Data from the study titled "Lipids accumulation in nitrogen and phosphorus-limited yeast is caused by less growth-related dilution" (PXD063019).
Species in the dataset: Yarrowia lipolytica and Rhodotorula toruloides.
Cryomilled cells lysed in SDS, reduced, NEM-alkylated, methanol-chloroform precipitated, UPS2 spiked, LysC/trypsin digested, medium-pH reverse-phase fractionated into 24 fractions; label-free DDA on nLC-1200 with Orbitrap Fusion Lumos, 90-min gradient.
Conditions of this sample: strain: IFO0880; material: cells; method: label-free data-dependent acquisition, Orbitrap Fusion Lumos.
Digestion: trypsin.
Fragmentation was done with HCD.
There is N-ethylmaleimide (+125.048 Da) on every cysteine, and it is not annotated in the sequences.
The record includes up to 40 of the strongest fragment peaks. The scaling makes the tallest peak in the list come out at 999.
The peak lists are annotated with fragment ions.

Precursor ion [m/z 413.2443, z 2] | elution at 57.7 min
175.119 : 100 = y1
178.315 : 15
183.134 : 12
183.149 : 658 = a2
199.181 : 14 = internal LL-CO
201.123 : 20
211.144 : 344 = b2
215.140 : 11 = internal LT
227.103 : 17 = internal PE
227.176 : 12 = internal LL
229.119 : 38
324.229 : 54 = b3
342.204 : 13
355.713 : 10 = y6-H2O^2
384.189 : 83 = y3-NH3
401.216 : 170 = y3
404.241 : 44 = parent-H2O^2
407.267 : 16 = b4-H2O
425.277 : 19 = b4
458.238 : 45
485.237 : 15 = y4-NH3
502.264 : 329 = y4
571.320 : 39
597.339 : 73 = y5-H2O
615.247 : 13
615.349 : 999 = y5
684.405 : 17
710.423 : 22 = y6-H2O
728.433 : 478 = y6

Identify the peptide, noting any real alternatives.
PLLTPER (prob. 0.99)

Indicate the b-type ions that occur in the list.
b2, b3 and b4.